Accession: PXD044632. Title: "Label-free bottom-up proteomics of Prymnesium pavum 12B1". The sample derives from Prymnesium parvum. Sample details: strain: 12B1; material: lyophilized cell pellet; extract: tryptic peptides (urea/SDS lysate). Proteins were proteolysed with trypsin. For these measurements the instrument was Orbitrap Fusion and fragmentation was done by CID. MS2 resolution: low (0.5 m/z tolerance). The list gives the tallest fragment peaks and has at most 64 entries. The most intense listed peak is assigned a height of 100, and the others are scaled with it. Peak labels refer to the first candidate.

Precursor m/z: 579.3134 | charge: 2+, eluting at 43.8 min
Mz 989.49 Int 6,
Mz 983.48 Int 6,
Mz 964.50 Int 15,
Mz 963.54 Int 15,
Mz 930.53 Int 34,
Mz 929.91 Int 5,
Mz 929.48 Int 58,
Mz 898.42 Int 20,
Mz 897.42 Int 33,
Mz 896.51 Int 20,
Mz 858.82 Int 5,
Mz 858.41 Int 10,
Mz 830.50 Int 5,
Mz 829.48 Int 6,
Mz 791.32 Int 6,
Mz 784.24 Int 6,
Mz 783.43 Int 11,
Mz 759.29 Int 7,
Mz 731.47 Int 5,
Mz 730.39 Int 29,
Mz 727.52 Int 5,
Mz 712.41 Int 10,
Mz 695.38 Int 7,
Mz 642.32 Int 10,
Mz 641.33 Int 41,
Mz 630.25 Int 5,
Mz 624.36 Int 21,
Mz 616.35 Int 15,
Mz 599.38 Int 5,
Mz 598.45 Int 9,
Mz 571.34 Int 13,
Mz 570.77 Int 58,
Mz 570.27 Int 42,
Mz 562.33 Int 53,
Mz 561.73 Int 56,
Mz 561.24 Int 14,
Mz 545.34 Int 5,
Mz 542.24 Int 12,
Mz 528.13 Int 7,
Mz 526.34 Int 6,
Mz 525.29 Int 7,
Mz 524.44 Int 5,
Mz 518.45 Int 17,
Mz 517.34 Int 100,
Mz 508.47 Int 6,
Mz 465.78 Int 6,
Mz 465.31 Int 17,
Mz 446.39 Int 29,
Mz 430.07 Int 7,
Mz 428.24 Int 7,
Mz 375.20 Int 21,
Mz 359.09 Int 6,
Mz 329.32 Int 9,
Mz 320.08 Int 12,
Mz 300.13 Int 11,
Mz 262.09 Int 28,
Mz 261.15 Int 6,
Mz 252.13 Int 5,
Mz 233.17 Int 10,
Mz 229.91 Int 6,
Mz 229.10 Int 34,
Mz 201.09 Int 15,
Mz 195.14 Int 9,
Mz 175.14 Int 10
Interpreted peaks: y1 +R = 175.14, y2 +S = 262.09, y3 +L = 375.20, y4 +A = 446.39, y5 +A = 517.34, y6 +V = 616.35, y7 +N = 730.39, y8 +Q = 858.41, y9 +A = 929.48, y9++ = 465.31, b2 +VE = 229.10, b3 +A = 300.13, b5 +QN = 542.24, b6 +V = 641.33, b8 +AA = 783.43, b9 +L = 896.51, b10 +S = 983.48, b5-NH3 = 525.29, b6-NH3 = 624.36, b7-NH3 = 695.38, a2 = 201.09, b7 or y7-H2O = 712.41, prec-H2O++ = 570.77, y5 13C = 518.45, b6 13C = 642.32, y7 13C = 731.47, b8 13C = 784.24
Call: VEAQNVAALSR
How sure: near certain
Elemental formula: C48H84N16O17 | Theoretical neutral mass: 1156.6200 Da | Cleavages seen: 9 of 10